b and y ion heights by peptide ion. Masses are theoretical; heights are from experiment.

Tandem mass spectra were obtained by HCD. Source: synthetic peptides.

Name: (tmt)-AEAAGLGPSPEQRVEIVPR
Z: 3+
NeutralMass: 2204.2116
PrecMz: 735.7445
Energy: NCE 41
masses: [175.119,272.172,301.207,371.240,430.250,434.772,484.324,498.801,501.287,572.324,611.849,613.367,629.346,655.365,703.891,712.435,732.402,742.430,747.399,788.944,796.933,799.451,817.455,852.973,861.455,888.492,917.997,953.013,967.531,983.536,996.595,1016.057,1209.631,1309.722,1406.775,1463.797]
heights: [500,639,340,180,549,30,370,370,430,350,80,160,999,20,60,200,90,340,80,30,40,440,70,80,350,120,100,70,40,80,30,50,20,10,20,10]
ion: ["y(1)","y(2)","b(1)","y(3)","b(2)","y(7)++","y(4)","y(8)++","b(3)","b(4)","y(10)++","y(5)","b(5)","y(11)++","y(12)++","y(6)","y(13)++","b(6)","b(13)++","y(14)++","b(14)++","b(7)","y(15)++","y(16)++","b(15)++","y(17)++","b(16)++","y(18)++","b(17)++","b(9)","y(8)","b(18)++","b(11)","y(11)","y(12)","y(13)"]

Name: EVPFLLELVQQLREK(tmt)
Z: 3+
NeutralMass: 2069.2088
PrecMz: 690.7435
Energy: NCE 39
masses: [229.118,253.163,331.213,376.276,387.755,451.785,505.318,515.814,565.348,621.890,661.419,686.411,742.954,774.503,783.456,799.496,873.030,902.562,921.556,1030.621,1129.689,1242.773,1371.816,1484.900]
heights: [83,36,48,321,24,59,190,107,238,488,36,773,999,190,71,749,357,131,190,166,131,83,95,59]
ion: ["b(2)","y(2)++","y(3)++","y(1)","y(4)++","y(5)++","y(2)","y(6)++","y(7)++","y(8)++","y(3)","y(9)++","y(10)++","y(4)","b(13)++","y(11)++","y(12)++","y(5)","y(13)++","y(6)","y(7)","y(8)","y(9)","y(10)"]

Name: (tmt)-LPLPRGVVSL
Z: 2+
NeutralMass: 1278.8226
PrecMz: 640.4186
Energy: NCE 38
masses: [132.102,219.134,318.202,343.254,403.776,432.287,440.307,481.821,531.355,553.391,574.871,727.446,840.530,937.583]
heights: [40,150,20,999,120,30,30,40,60,190,70,60,10,619]
ion: ["y(1)","y(2)","y(3)","b(1)","b(5)++","b(6)++","b(2)","b(7)++","b(8)++","b(3)","b(9)++","y(7)","y(8)","y(9)"]

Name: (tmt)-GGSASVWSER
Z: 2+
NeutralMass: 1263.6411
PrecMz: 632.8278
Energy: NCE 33
masses: [175.119,287.192,304.162,344.213,391.194,431.245,502.282,577.273,589.314,676.341,688.383,763.373,834.410,874.462,921.442,961.494,978.464,1090.537]
heights: [999,110,70,60,100,90,120,100,430,40,889,50,40,280,50,190,100,300]
ion: ["y(1)","b(1)","y(2)","b(2)","y(3)","b(3)","b(4)","y(4)","b(5)","y(5)","b(6)","y(6)","y(7)","b(7)","y(8)","b(8)","y(9)","b(9)"]